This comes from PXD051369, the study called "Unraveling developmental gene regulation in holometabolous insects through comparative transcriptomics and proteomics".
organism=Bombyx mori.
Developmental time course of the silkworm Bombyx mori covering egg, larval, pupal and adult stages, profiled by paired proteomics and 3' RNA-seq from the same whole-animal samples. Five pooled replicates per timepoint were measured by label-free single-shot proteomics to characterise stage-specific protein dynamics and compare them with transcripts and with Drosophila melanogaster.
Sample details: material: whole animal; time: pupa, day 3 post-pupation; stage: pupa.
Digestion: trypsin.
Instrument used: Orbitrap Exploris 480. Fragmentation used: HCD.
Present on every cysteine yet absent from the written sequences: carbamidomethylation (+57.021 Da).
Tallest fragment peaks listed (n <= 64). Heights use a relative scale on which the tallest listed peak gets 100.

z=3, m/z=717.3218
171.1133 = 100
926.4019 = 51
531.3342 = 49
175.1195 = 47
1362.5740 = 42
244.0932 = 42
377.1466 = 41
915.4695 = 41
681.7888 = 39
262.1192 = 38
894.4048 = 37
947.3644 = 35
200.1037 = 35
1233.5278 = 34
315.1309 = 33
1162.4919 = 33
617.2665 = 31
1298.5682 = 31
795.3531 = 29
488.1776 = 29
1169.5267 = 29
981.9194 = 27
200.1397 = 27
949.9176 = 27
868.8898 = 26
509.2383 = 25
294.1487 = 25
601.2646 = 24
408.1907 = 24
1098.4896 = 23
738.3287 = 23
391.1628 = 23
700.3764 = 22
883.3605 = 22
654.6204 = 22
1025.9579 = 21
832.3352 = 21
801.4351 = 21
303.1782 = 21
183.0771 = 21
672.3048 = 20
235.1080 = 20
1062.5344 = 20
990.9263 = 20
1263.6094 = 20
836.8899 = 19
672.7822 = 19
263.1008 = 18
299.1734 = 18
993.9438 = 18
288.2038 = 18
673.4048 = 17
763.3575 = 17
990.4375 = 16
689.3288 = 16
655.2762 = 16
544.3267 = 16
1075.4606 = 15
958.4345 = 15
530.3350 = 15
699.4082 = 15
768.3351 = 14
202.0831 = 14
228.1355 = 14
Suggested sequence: VAQDFNIEASKDCYTNM[Oxidation]K - near certain
Modified residues: oxidation on M17
Formula: C90H140N24O33S2
Calculated mass: 2148.9456 Da
Cleavages seen: 16 of 17
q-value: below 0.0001
Peaks accounted for: 171.1133 b2; 200.1037 int. AQ; 200.1397 int. NI-CO; 228.1355 int. NI; 244.0932 int. QD; 262.1192 int. FN; 294.1487 y2; 299.1734 b3; 315.1309 int. AQD; 377.1466 int. DFN; 391.1628 y3-NH3; 408.1907 y3; 509.2383 y4; 617.2665 y10++; 655.2762 y5-NH3; 672.3048 y5; 672.7822 y11-H2O++; 681.7888 y11++; 738.3287 y12++; 763.3575 y13-CH4SO++; 768.3351 y6-CH4SO; 795.3531 y13++; 832.3352 y6; 836.8899 y14-CH4SO++; 868.8898 y14++; 883.3605 y7-CH4SO; 894.4048 y15-CH4SO++; 926.4019 y15++; 947.3644 y7; 958.4345 y16-CH4SO++; 981.9194 y16-NH3++; 990.4375 y16++; 993.9438 y17-CH4SO++; 1025.9579 y17++; 1075.4606 y8; 1098.4896 y9-CH4SO; 1162.4919 y9; 1169.5267 y10-CH4SO; 1233.5278 y10; 1298.5682 y11-CH4SO; 1362.5740 y11